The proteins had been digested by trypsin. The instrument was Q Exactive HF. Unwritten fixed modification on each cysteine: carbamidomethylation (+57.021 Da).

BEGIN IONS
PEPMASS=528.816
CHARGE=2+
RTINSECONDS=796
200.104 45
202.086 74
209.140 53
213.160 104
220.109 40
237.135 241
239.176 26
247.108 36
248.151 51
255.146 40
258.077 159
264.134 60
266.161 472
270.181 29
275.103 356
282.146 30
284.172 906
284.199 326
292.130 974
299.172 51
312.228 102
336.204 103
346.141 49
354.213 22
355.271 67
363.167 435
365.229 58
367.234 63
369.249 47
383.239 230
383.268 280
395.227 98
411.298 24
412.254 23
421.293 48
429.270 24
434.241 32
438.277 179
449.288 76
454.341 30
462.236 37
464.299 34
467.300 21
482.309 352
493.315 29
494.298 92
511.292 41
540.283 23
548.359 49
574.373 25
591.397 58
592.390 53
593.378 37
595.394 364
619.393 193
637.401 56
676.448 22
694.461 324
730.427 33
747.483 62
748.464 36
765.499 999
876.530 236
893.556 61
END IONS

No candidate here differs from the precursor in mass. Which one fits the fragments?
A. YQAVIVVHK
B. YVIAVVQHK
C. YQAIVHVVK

YQAVIVVHK, listed as A.

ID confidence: near certain
Identified fragments: 765.499 (y7), 292.130 (b2), 284.172 (y2), 266.161 (y2-H2O), 363.167 (b3), 595.394 (y5), 275.103 (b2-NH3), 482.309 (y4), 284.199 (internal AVI), 694.461 (y6), 383.268 (internal AVIV), 237.135 (internal VH), 876.530 (y8-NH3), 383.239 (y3), 213.160 (internal VI), 336.204 (internal VVH), 312.228 (internal VIV), 449.288 (internal IVVH), 893.556 (y8), 264.134 (a2), 365.229 (y3-H2O), 209.140 (internal VH-CO), 299.172 (internal QAV), 346.141 (b3-NH3), 200.104 (internal QA), 462.236 (b4), 464.299 (y4-H2O), 434.241 (a4), 411.298 (internal VIVV), 412.254 (internal QAVI)